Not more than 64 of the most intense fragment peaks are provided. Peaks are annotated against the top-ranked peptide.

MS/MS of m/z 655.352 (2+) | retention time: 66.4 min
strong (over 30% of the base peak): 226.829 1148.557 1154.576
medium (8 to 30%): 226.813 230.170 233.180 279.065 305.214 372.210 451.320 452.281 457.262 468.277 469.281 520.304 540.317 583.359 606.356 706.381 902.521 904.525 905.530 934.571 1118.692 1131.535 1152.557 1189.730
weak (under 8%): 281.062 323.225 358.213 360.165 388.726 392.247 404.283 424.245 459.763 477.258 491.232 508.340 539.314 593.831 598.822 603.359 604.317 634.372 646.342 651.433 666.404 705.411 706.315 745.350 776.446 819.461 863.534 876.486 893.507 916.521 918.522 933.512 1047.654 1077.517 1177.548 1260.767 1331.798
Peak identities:
491.232 y4+
604.317 y5+ +L
392.247 b1+ +[+304.2071]-S
520.304 b2+ +Q
706.381 b3+ +W
819.461 b4+ +L
876.486 b5+ +G
933.512 b6+ +G
360.165 y2-NH3+
646.342 parent-H2O++
305.214 whole tag
Interpretation: [+304.2071]-SQWLGGW[+15.9949]R, 40%
Precursor neutral mass: 1308.689 Da

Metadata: Proteins were subjected to digestion with trypsin. Instrument of acquisition: Orbitrap Fusion Lumos.